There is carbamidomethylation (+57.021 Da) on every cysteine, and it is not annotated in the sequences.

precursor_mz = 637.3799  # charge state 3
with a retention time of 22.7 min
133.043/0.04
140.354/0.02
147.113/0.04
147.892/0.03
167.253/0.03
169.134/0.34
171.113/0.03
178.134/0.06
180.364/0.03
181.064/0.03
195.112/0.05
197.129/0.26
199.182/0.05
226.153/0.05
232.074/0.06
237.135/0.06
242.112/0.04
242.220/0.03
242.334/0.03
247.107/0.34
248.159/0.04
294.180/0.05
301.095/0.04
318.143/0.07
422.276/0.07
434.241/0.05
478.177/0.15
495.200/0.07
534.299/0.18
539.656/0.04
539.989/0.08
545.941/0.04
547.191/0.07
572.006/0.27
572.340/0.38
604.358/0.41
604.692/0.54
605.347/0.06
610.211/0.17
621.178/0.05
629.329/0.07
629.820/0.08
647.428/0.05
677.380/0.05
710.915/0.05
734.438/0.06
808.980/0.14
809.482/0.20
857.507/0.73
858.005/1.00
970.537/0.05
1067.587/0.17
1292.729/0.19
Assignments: 147.113 [y1], 248.159 [y2], 970.537 [y8], 1067.587 [y9], 534.299 [y9++], 1292.729 [y11], 808.980 [y14++], 539.656 [y14+++], 857.507 [y15++], 572.006 [y15+++], 604.358 [y16+++], 197.129 [b2], 294.180 [b3], 422.276 [b8++], 237.135 [y4-NH3++], 169.134 [a2], 647.428 [int(PPVKPK)], 539.989 [y14+++ iso1], 572.340 [y15+++ iso1], 604.692 [y16+++ iso1], 809.482 [y14++ iso1], 858.005 [y15++ iso1]
Possible identities:
1. VPPPVKPKPPVHFEITK, probability 0.99
Elemental formula: C93H148N22O21; Calculated mass: 1909.1189 Da; Precursor mass error: -0.6 ppm; Intensity explained: 73%; From protein: Rho GTPase-activating protein 35 (ARHGAP35, Q9NRY4); Position in protein: 1037-1053; Precursor neutral mass: 1909.118 Da; Residues the ladder does not order: P4-K6, P7-K8, P10-I15

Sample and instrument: Species sampled: Homo sapiens. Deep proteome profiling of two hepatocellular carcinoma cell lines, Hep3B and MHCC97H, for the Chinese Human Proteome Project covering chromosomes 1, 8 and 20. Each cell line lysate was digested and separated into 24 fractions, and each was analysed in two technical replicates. Sample conditions: run type: fraction series; strain: MHCC97H; material: cells; health: hepatocellular carcinoma; method: Q Exactive, data-dependent LC-MS/MS; fraction: fraction 12. Fragmentation was carried out by HCD.